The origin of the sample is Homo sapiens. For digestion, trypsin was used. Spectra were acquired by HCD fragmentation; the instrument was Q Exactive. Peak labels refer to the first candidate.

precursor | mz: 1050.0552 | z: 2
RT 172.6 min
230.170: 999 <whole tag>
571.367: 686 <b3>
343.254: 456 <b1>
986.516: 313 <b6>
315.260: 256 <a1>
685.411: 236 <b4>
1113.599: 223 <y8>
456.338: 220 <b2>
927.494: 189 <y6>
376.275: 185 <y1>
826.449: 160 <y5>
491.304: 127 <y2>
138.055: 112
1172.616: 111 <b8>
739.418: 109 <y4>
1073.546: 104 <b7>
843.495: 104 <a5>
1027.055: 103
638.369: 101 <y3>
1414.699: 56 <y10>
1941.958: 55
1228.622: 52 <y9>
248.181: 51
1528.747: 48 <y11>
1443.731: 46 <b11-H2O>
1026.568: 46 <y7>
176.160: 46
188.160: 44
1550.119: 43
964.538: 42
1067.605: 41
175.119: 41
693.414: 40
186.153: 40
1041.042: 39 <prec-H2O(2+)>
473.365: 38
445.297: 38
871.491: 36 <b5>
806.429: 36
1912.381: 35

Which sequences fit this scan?
1) (+229.16)-LLDNWDSVTSTFS(+27.99)K(+229.16), highly likely

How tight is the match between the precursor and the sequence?
The calculated value is m/z 1050.0567, and the resulting error is -1.4 ppm.

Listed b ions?
b1, b2, b3, b4, b5, b6, b7 and b8.

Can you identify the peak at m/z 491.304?
The identity of the m/z 491.304 peak is y2: the last 2 residues (SK), charge 1+.